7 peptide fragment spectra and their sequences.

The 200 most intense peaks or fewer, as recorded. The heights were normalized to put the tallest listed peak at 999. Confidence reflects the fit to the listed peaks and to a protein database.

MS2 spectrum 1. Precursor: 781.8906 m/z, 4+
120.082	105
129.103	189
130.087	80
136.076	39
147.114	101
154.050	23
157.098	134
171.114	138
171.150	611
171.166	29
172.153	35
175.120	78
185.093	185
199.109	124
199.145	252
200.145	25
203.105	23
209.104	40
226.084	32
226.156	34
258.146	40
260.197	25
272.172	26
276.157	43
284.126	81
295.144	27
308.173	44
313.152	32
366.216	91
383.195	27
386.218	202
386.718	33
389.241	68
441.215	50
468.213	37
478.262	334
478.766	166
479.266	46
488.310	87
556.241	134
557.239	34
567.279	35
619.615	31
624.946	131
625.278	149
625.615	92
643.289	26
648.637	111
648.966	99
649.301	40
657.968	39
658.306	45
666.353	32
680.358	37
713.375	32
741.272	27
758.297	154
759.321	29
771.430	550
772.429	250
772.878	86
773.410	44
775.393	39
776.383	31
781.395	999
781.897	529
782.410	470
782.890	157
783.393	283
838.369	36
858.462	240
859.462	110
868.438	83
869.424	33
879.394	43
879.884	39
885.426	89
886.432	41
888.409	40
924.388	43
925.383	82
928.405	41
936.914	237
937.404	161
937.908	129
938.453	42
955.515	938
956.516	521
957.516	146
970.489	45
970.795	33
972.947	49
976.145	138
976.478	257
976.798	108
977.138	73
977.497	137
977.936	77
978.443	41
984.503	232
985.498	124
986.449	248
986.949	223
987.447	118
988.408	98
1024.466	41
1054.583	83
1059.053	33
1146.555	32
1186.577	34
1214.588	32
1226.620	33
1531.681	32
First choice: VVPTNQDSDTEPKKETEGDVPSPADVIEK (confidence 90%)
Precursor mass error: +7.6 ppm; Explained intensity: 48%; Bond coverage: 9 of 28; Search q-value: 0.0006; Measured neutral mass: 3123.533 Da; Stretches of unproven order: P3-D19, P23-D25
Fragment ions: {"955.515": "y9+", "171.150": "a2+", "771.430": "y7+", "956.516": "y9+ M+1", "478.262": "y9++", "976.478": "y27+++ M+1", "199.145": "b2+", "772.429": "y7+ M+1", "858.462": "y8+", "386.218": "y7++", "129.103": "y1-H2O+", "185.093": "PS internal", "478.766": "y9++ M+1", "957.516": "y9+ M+2", "976.145": "y27+++", "171.114": "PT-CO internal", "556.241": "PTNQD internal", "157.098": "PS-CO internal", "199.109": "PT internal", "859.462": "y8+ M+1", "147.114": "y1+", "488.310": "y4+", "1054.583": "y10+", "284.126": "PAD internal", "130.087": "y1-NH3+", "389.241": "y3+", "441.215": "PTNQ internal", "479.266": "y9++ M+2", "276.157": "y2+", "258.146": "y2-H2O+", "468.213": "PSPAD internal", "567.279": "PSPADV internal", "172.153": "a2+ M+1", "226.156": "PK internal", "557.239": "PTNQD internal M+1", "386.718": "y7++ M+1", "313.152": "PTN internal", "383.195": "PADV internal", "295.144": "PTN-H2O internal"}

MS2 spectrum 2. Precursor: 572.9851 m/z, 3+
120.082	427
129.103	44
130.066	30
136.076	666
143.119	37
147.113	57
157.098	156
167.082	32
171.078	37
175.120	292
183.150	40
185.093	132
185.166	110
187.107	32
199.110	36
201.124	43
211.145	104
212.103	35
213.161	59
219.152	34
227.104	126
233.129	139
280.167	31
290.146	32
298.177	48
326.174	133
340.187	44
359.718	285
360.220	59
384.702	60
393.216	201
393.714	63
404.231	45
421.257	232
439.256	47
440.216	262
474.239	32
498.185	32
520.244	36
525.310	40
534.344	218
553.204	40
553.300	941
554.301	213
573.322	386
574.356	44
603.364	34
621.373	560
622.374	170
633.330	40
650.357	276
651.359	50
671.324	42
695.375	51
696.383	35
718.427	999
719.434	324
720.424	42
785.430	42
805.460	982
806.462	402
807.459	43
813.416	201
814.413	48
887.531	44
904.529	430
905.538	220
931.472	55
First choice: LPEVNPYVSPSLFVR (confidence 98%)
Precursor mass error: +5.1 ppm; Explained intensity: 84%; Bond coverage: 12 of 14; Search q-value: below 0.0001; Measured neutral mass: 1715.933 Da; Stretches of unproven order: L1-P2, F13-V14
Fragment ions: {"718.427": "y6+", "805.460": "y7+", "553.300": "b5+", "136.076": "immonium Y", "621.373": "y5+", "904.529": "y8+", "120.082": "immonium F", "806.462": "y7+ M+1", "719.434": "y6+ M+1", "175.120": "y1+", "359.718": "y6++", "650.357": "b6+", "440.216": "PEVN internal", "421.257": "y3+", "905.538": "y8+ M+1", "534.344": "y4+", "554.301": "b5+ M+1", "813.416": "b7+", "622.374": "y5+ M+1", "157.098": "SP-CO internal", "326.174": "PEV internal", "185.093": "SP internal", "227.104": "PE internal", "211.145": "b2+", "360.220": "y6++ M+1", "651.359": "b6+ M+1", "298.177": "PSL internal", "814.413": "b7+ M+1", "439.256": "b4+", "404.231": "y3-NH3+", "340.187": "b3+", "807.459": "y7+ M+2", "201.124": "SL internal", "183.150": "a2+", "633.330": "b6-NH3+", "199.110": "PE-CO internal", "212.103": "NP internal", "603.364": "y5-H2O+", "167.082": "SP-H2O internal", "474.239": "VNPY internal", "187.107": "VS internal", "280.167": "PSL-H2O internal"}

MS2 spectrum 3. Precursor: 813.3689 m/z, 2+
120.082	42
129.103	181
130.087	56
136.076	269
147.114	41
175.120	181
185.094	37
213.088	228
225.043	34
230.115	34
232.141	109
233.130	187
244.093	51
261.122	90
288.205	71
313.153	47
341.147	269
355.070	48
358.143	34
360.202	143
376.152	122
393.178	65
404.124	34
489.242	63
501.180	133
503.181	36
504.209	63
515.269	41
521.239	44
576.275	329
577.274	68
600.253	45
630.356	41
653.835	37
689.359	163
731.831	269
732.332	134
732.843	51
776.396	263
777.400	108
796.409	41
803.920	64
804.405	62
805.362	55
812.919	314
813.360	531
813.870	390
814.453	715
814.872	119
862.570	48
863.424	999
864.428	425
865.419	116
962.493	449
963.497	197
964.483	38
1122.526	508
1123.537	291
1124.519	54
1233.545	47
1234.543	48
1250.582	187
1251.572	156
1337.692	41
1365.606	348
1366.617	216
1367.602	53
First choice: YPDQC(+57.02)VSSLSEQGR (confidence 99%)
Precursor mass error: +5.0 ppm; Explained intensity: 66%; Bond coverage: 13 of 13; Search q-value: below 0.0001; Measured neutral mass: 1624.723 Da; Stretches of unproven order: none
Fragment ions: {"863.424": "y8+", "1122.526": "y10+", "962.493": "y9+", "864.428": "y8+ M+1", "1365.606": "y12+", "576.275": "y5+", "1123.537": "y10+ M+1", "341.147": "PDQ internal", "136.076": "immonium Y", "731.831": "y13++", "776.396": "y7+", "213.088": "PD internal", "1366.617": "y12+ M+1", "963.497": "y9+ M+1", "1250.582": "y11+", "233.130": "a2+", "175.120": "y1+", "689.359": "y6+", "360.202": "y3+", "732.332": "y13++ M+1", "501.180": "PDQC(+57.02) internal", "376.152": "b3+", "232.141": "y2+", "777.400": "y7+ M+1", "261.122": "b2+", "577.274": "y5+ M+1", "504.209": "b4+", "489.242": "y4+", "244.093": "DQ internal", "1234.543": "y11-NH3+ M+1", "1233.545": "y11-NH3+", "185.094": "PD-CO internal", "358.143": "b3-H2O+", "404.124": "DQC(+57.02) internal"}

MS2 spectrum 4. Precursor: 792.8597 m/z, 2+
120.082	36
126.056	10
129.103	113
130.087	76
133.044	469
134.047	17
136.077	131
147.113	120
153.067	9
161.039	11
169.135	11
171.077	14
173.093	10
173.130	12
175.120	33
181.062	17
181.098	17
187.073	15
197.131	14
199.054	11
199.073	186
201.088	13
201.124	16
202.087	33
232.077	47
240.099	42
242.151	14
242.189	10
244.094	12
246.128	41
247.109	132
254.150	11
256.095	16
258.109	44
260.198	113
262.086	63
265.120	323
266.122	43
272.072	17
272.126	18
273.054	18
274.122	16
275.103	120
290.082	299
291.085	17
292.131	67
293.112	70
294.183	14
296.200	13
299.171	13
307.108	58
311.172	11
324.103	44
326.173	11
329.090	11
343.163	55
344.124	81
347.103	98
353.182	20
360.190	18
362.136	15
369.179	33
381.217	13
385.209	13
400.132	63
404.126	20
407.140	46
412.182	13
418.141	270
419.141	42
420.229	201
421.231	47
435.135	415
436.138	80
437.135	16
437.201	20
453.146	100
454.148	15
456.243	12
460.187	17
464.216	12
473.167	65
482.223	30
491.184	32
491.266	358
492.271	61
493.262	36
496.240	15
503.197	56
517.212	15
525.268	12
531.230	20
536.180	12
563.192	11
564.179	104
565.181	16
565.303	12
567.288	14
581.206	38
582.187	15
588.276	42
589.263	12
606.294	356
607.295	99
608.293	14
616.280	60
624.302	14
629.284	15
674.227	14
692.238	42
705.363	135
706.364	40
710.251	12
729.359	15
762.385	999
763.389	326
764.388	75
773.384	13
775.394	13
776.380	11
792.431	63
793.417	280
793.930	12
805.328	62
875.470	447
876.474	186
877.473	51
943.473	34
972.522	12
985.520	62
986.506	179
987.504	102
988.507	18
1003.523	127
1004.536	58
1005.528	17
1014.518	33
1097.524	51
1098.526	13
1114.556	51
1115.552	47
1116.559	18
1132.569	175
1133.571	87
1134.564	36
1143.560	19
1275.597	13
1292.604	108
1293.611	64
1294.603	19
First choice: EYC(+57.02)EQLGVDAC(+57.02)IK (confidence 99%)
Precursor mass error: +5.6 ppm; Explained intensity: 79%; Bond coverage: 11 of 12; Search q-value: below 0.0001; Measured neutral mass: 1583.705 Da; Stretches of unproven order: E1-Y2
Fragment ions: {"762.385": "y7+", "133.044": "immonium C(cam)", "875.470": "y8+", "435.135": "b3-H2O+", "491.266": "y4+", "606.294": "y5+", "763.389": "y7+ M+1", "265.120": "a2+", "290.082": "C(+57.02)E internal", "418.141": "C(+57.02)EQ internal", "420.229": "y3+", "876.474": "y8+ M+1", "986.506": "y9-NH3+", "1132.569": "y10+", "705.363": "y6+", "136.077": "immonium Y", "1003.523": "y9+", "147.113": "y1+", "275.103": "b2-H2O+", "129.103": "y1-H2O+", "260.198": "y2+", "1292.604": "y11+", "564.179": "b4-H2O+", "987.504": "y9-NH3+ M+1", "453.146": "b3+", "607.295": "y5+ M+1", "347.103": "DAC(+57.02) internal", "1133.571": "y10+ M+1", "436.138": "b3-H2O+ M+1", "130.087": "y1-NH3+", "764.388": "y7+ M+2", "293.112": "b2+", "1293.611": "y11+ M+1", "400.132": "C(+57.02)EQ-H2O internal", "262.086": "C(+57.02)E-CO internal", "985.520": "y9-H2O+", "805.328": "b6-H2O+", "492.271": "y4+ M+1", "343.163": "GVDA internal", "1114.556": "y10-H2O+", "877.473": "y8+ M+2", "232.077": "AC(+57.02) internal", "1115.552": "y10-H2O+ M+1", "421.231": "y3+ M+1", "258.109": "EQ internal", "324.103": "YC(+57.02) internal", "266.122": "a2+ M+1", "240.099": "EQ-H2O internal", "692.238": "b5-H2O+", "419.141": "C(+57.02)EQ internal M+1", "246.128": "C(+57.02)I-CO internal", "706.364": "y6+ M+1", "581.206": "YC(+57.02)EQ internal", "493.262": "y9-H2O++", "353.182": "y6++", "1294.603": "y11+ M+2", "272.126": "GVD internal", "1116.559": "y10-H2O+ M+2", "988.507": "y9-NH3+ M+2", "291.085": "C(+57.02)E internal M+1", "134.047": "immonium C(cam) M+1", "460.187": "DAC(+57.02)I internal", "272.072": "C(+57.02)E-H2O internal", "274.122": "C(+57.02)I internal", "565.181": "b4-H2O+ M+1", "187.073": "DA internal", "454.148": "b3+ M+1", "582.187": "b4+", "242.151": "QL internal", "608.293": "y5+ M+2", "385.209": "LGVD internal", "299.171": "QLG internal", "589.263": "y5-NH3+", "710.251": "b5+", "242.189": "y2-H2O+"}

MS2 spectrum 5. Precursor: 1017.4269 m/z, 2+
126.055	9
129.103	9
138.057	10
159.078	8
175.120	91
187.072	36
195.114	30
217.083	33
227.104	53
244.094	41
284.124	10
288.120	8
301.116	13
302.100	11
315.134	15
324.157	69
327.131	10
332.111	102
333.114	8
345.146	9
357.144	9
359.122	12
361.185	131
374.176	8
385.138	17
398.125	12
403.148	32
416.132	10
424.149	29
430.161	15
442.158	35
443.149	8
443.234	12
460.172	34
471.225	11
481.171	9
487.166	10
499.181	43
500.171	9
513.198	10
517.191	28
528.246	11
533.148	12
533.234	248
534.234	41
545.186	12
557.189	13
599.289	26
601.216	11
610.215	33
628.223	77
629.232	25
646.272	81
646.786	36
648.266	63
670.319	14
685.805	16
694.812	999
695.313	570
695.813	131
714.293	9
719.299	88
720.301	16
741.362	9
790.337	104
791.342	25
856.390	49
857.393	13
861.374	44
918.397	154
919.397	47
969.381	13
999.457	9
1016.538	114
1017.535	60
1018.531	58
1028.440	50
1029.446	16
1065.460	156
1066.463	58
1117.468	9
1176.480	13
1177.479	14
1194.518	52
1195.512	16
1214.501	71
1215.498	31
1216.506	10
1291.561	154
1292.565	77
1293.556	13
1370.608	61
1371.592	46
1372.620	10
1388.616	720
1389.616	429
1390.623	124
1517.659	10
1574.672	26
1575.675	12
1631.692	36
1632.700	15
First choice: TDDAGGEPPEFGAAADGDADR (confidence 99%)
Precursor mass error: +7.2 ppm; Explained intensity: 86%; Bond coverage: 17 of 20; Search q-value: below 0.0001; Measured neutral mass: 2032.839 Da; Stretches of unproven order: T1-D2, G17-D18, A19-D20
Fragment ions: {"694.812": "y14++", "1388.616": "y14+", "695.313": "y14++ M+1", "1389.616": "y14+ M+1", "533.234": "y5+", "1065.460": "y11+", "918.397": "y10+", "1291.561": "y13+", "361.185": "y3+", "695.813": "y14++ M+2", "1390.623": "y14+ M+2", "790.337": "y8+", "332.111": "b3+", "175.120": "y1+", "719.299": "y7+", "628.223": "b7-H2O+", "1292.565": "y13+ M+1", "324.157": "EPP internal", "648.266": "y6+", "1370.608": "y14-H2O+", "1066.463": "y11+ M+1", "227.104": "EP internal", "1194.518": "y12+", "919.397": "y10+ M+1", "1371.592": "y14-NH3+", "861.374": "y9+", "499.181": "b6-H2O+", "534.234": "y5+ M+1", "244.094": "DAG internal", "187.072": "DA internal", "1631.692": "y17+", "442.158": "b5-H2O+", "460.172": "b5+", "217.083": "b2+", "403.148": "b4+", "195.114": "PP internal", "517.191": "b6+", "1574.672": "y16+", "599.289": "PPEFGA internal", "629.232": "b7-H2O+ M+1", "791.342": "y8+ M+1", "385.138": "b4-H2O+", "685.805": "y14-H2O++", "1195.512": "y12+ M+1", "720.301": "y7+ M+1", "1632.700": "y17+ M+1", "315.134": "AGGE internal", "1177.479": "y12-NH3+", "969.381": "b10+", "301.116": "DAGG internal", "1575.675": "y16+ M+1", "359.122": "DDAG internal", "471.225": "PPEF internal", "302.100": "DDA internal", "528.246": "PPEFG internal", "284.124": "GEP internal", "1517.659": "y15+", "374.176": "PEF internal", "333.114": "b3+ M+1", "159.078": "DA-CO internal"}

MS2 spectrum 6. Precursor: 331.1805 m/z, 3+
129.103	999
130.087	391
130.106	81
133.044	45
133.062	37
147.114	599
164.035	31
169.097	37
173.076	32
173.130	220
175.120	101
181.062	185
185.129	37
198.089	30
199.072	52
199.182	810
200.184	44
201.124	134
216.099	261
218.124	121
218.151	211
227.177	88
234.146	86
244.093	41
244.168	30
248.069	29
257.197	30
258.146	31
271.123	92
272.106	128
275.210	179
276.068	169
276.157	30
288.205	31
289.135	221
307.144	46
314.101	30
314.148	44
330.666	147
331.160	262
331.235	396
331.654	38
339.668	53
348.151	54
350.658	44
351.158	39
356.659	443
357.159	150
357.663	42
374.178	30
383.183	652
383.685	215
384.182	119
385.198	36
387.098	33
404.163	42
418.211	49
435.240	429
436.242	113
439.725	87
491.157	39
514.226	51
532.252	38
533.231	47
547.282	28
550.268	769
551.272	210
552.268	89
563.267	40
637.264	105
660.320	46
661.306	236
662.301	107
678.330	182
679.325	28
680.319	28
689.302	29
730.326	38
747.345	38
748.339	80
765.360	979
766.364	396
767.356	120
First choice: LISQDC(+57.02)KK (confidence 99%)
Precursor mass error: +2.9 ppm; Explained intensity: 71%; Bond coverage: 7 of 7; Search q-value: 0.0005; Measured neutral mass: 990.520 Da; Stretches of unproven order: none
Fragment ions: {"129.103": "y1-H2O+", "765.360": "y6+", "199.182": "a2+", "550.268": "y4+", "383.183": "y6++", "147.114": "y1+", "435.240": "y3+", "766.364": "y6+ M+1", "130.087": "y1-NH3+", "216.099": "SQ internal", "661.306": "y5-NH3+", "289.135": "C(+57.02)K internal", "173.130": "IS-CO internal", "383.685": "y6++ M+1", "551.272": "y4+ M+1", "678.330": "y5+", "275.210": "y2+", "276.068": "DC(+57.02) internal", "201.124": "IS internal", "218.124": "y3++", "436.242": "y3+ M+1", "227.177": "b2+", "439.725": "y7++", "130.106": "y1-H2O+ M+1", "748.339": "y6-NH3+", "339.668": "y5++", "418.211": "y3-NH3+", "660.320": "y5-H2O+", "133.044": "immonium C(cam)", "200.184": "a2+ M+1", "404.163": "DC(+57.02)K internal", "244.093": "QD internal", "491.157": "SQDC(+57.02) internal", "532.252": "y4-H2O+", "747.345": "y6-H2O+", "257.197": "y2-H2O+", "374.178": "y6-H2O++", "198.089": "SQ-H2O internal", "248.069": "DC(+57.02)-CO internal"}

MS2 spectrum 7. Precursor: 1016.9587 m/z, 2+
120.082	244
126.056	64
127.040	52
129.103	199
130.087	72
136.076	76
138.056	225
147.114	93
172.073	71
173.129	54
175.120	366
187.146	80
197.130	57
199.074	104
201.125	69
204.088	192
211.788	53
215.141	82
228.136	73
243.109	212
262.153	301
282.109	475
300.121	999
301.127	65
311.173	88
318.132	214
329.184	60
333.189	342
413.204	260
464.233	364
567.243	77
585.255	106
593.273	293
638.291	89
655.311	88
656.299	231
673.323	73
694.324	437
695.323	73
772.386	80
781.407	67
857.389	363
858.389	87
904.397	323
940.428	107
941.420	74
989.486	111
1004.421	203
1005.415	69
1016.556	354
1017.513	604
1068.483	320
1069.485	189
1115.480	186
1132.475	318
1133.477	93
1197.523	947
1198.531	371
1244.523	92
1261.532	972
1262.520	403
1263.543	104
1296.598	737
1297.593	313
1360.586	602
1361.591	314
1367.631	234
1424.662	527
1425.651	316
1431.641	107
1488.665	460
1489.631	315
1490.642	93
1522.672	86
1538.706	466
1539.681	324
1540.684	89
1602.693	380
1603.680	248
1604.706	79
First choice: DTTLNGAVEQM(+15.99)YTEMASR (confidence 99%)
Precursor mass error: +7.4 ppm; Explained intensity: 71%; Bond coverage: 15 of 17; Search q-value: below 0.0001; Measured neutral mass: 2031.903 Da; Stretches of unproven order: D1-T3
Fragment ions: {"300.121": "b3-H2O+", "1261.532": "y10+", "1197.523": "y10-CH4SO+", "1296.598": "y11-CH4SO+", "1360.586": "y11+", "1424.662": "y13-CH4SO+", "1538.706": "y14-CH4SO+", "1488.665": "y13+", "694.324": "y6+", "1602.693": "y14+", "1198.531": "y10-CH4SO+ M+1", "175.120": "y1+", "464.233": "y4+", "857.389": "y7+", "333.189": "y3+", "1068.483": "y9-CH4SO+", "1132.475": "y9+", "1361.591": "y11+ M+1", "1297.593": "y11-CH4SO+ M+1", "262.153": "y2+", "593.273": "y5+", "413.204": "b4-H2O+", "1367.631": "y12-CH4SO+", "656.299": "b7-NH3+", "318.132": "b3+", "243.109": "NGA internal", "1004.421": "y8+", "1069.485": "y9-CH4SO+ M+1", "1115.480": "y9-NH3+", "1431.641": "y12+", "940.428": "y8-CH4SO+", "585.255": "b6-NH3+", "199.074": "b2-H2O+", "1133.477": "y9+ M+1", "1244.523": "y10-NH3+", "311.173": "TLN-H2O internal", "655.311": "b7-H2O+", "858.389": "y7+ M+1", "215.141": "TL internal", "187.146": "TL-CO internal", "772.386": "b8+", "136.076": "immonium Y", "673.323": "b7+", "695.323": "y6+ M+1", "228.136": "LN internal", "172.073": "NG internal", "301.127": "b3-H2O+ M+1", "329.184": "TLN internal", "197.130": "TL-H2O internal"}

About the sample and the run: This sample is of Arabidopsis thaliana origin. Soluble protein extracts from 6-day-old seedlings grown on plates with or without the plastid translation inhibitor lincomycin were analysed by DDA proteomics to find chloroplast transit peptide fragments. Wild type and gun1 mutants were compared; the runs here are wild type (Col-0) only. Protein cleavage by trypsin. The mass spectrometer used for acquisition was Q Exactive.